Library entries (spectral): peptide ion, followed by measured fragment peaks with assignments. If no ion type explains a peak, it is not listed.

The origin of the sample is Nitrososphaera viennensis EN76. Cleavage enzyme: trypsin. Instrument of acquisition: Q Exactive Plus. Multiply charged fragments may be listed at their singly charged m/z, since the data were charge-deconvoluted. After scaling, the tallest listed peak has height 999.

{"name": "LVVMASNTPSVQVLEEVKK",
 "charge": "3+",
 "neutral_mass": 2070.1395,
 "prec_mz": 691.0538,
 "mz": [1255.7284,185.1649,213.1598,312.2291,1628.8739,203.1208,231.1162,374.1686,844.5159,275.2080,745.4484,1158.6766,678.8930,202.0826,303.1295,147.1128,1356.7841,302.1529,805.9424,779.4240,972.5712,216.0972,669.8870,632.3591],
 "abundance": [999,782,682,210,166,148,130,92,79,75,69,63,62,48,44,41,41,40,37,36,35,29,29,24],
 "ann": ["y11","a2","b2","b3","y15","internal VM-CO","internal VM","internal ASNT","y7","y2","y6","y10","y12++","internal SN","internal SNT","y1","y12","internal VMA","y15-H2O++","y14++","y8","internal NT","y12-H2O++","y5"]}
Confidence in the match: 99%

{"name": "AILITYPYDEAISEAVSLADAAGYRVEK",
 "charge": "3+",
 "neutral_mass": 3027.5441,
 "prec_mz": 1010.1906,
 "mz": [2354.1570,298.2124,1279.6685,893.4831,1665.8510,2517.2021,576.2303,1378.7371,689.3165,376.1511,328.2224,1079.5457,1309.6425,1778.9454,310.2123,1449.7555,512.3444,751.4084,411.2965,227.1747,1008.5055,261.1236,1578.8403,505.1932,990.5071],
 "abundance": [999,912,440,359,339,308,248,210,176,165,157,154,151,147,134,130,124,117,102,93,72,55,48,47,42],
 "ann": ["y22","b3","y12","y8","y16","y23","internal PYDEA","y13","internal PYDEAI","internal PYD","internal LIT","y10","y24++","y17","internal LIT-H2O","y14","b5","y6","b4","internal IL","y9","internal YP","y15","internal PYDE","y9-H2O"]}
Confidence in the match: 99%

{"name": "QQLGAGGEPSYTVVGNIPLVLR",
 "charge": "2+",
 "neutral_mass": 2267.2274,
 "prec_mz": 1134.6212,
 "mz": [1527.8895,597.4081,1770.9741,410.2031,881.5557,980.6266,1180.7472,257.1241,1899.0349,481.2407,1713.9611,1079.6925,353.1817,240.0975,538.2625,370.2083,723.3452,1343.8030,1656.9344,741.3520,595.2821,175.1187,288.2031,1842.0186,352.1983,2012.1316,710.4896,239.1138,1430.8348,480.2565,647.3427,824.5411,325.1874,387.2719,1509.8660],
 "abundance": [999,289,244,221,201,159,141,116,107,103,92,91,76,75,70,68,64,63,62,57,50,49,49,47,47,45,42,42,41,27,27,25,24,23,23],
 "ann": ["y14","y5","y17","b4-NH3","y8","y9","y11","b2","y19","b5-NH3","y16","y10","b3-NH3","b2-NH3","b6-NH3","b3","b8-H2O","y12","y15","b8","b7-NH3","y1","y2","y18","b3-H2O","y20","y6","b2-H2O","y13","b5-H2O","internal PSYTVV","y7","internal NIP","y3","y14-H2O"]}
Confidence in the match: 99%